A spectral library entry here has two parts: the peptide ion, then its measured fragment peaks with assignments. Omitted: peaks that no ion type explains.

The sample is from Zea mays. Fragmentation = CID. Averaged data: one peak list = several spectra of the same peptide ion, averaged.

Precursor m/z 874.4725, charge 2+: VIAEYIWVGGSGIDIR
284.19 65 b3+
288.20 101 y2+
364.14 90 int(AEY)
403.22 58 y3+
413.23 181 b4+
548.30 153 a5+
573.33 82 y5+
576.29 429 b5+
660.36 91 y6+
661.38 107 a6+
689.38 359 b6+
717.38 237 y7+
774.40 999 y8+
865.45 44 prec-H2O++
974.52 171 b8+
1059.54 645 y10+
1172.63 197 y11+
1335.69 83 y12+
Confidence in the match: 99%

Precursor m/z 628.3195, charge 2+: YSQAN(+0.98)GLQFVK
216.09 41 int(SQ)
223.10 68 a2+
246.17 41 y2+
251.10 62 b2+
287.13 42 int(SQA)
361.14 179 b3-H2O+
379.15 91 b3+
393.24 133 y3+
414.19 49 int(N(+0.98)GLQ)
422.20 34 a4+
450.19 92 b4+
503.26 96 y9++
521.30 172 y4+
538.27 93 y10-NH3++
546.78 74 y10++
565.22 33 b5+
619.30 60 prec-H2O++
619.80 76 prec-NH3++
634.38 102 y5+
691.40 315 y6+
735.32 41 b7+
806.43 879 y7+
863.37 43 b8+
877.47 999 y8+
988.50 230 y9-NH3+
1005.52 304 y9+
1010.44 38 b9+
1074.54 54 y10-H2O+
1075.53 89 y10-NH3+
1092.55 318 y10+
Confidence in the match: 99%